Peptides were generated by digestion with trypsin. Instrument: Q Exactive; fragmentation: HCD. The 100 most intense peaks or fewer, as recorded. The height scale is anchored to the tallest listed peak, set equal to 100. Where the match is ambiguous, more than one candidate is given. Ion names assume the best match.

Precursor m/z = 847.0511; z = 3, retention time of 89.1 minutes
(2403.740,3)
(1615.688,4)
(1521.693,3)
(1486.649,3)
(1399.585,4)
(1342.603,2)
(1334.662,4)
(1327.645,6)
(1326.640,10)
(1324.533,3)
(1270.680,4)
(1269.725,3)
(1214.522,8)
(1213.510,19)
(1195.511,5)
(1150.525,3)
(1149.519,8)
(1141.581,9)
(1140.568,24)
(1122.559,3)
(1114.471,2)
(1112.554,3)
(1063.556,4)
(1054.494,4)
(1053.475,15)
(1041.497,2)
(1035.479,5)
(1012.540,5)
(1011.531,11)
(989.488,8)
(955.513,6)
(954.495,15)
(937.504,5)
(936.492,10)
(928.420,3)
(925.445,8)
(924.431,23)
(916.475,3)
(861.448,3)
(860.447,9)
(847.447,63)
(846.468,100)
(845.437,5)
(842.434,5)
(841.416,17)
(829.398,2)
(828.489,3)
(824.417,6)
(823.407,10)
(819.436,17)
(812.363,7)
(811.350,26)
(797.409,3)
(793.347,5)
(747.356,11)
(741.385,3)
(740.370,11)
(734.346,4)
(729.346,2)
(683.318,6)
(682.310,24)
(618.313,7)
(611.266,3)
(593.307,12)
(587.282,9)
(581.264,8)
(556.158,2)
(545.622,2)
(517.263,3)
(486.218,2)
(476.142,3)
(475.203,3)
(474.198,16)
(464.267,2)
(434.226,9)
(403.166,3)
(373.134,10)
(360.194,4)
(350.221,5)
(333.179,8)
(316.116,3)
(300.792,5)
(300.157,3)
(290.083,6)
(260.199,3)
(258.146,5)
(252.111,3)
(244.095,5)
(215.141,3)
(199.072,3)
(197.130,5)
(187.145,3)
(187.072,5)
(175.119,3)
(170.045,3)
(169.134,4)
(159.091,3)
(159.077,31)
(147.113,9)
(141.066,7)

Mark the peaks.
m/z 147.113: y1 +K
m/z 333.179: y3 +GE
m/z 434.226: y4 +T
m/z 581.264: y5 +M(+15.99)
m/z 682.310: y6 +T
m/z 811.350: y7 +E
m/z 924.431: y8 +L
m/z 1053.475: y9 +E
m/z 1213.510: y10 +C(+57.02)
m/z 1399.585: y11 +E(+57.02)
m/z 350.221: b3 +VIH
m/z 464.267: b4 +N
m/z 593.307: b5 +E
m/z 740.370: b6 +F
m/z 841.416: b7 +T
m/z 954.495: b8 +L
m/z 1011.531: b9 +G
m/z 1140.568: b10 +E
m/z 1326.640: b11 +E(+57.02)
m/z 1486.649: b12 +C(+57.02)
m/z 1615.688: b13 +E
m/z 258.146: y2-H2O
m/z 517.263: y5-CH4SO
m/z 618.313: y6-CH4SO
m/z 747.356: y7-CH4SO
m/z 793.347: y7-H2O
m/z 989.488: y9-CH4SO
m/z 1035.479: y9-H2O
m/z 1149.519: y10-CH4SO
m/z 1195.511: y10-H2O
m/z 823.407: b7-H2O
m/z 936.492: b8-H2O
m/z 1122.559: b10-H2O
m/z 141.066: TG-H2O internal
m/z 159.077: TG internal
m/z 187.072: GE internal
m/z 187.145: TL-CO internal
m/z 197.130: TL-H2O internal
m/z 215.141: TL internal
m/z 244.095: NE internal
m/z 252.111: HN internal
m/z 290.083: C(+57.02)E internal
m/z 300.157: LGE internal
m/z 316.116: EE(+57.02) internal
m/z 373.134: GEE(+57.02) internal
m/z 403.166: C(+57.02)EL internal
m/z 486.218: LGEE(+57.02) internal
m/z 683.318: y6 iso1
m/z 824.417: b7-H2O iso1
m/z 937.504: b8-H2O iso1
m/z 1012.540: b9 iso1
m/z 1141.581: b10 iso1
m/z 1150.525: y10-CH4SO iso1
m/z 1214.522: y10 iso1
m/z 1327.645: b11 iso1

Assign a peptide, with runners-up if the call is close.
VIHNEFTLGEE(+57.02)C(+57.02)ELETM(+15.99)TGEK
Est. probability: 90%

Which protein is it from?
Fatty acid-binding protein, liver (Fabp1, P02692), residues 58 to 78.

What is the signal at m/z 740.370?
The m/z 740.370 peak is b6, meaning the first 6 residues (VIHNEF), charge 1+.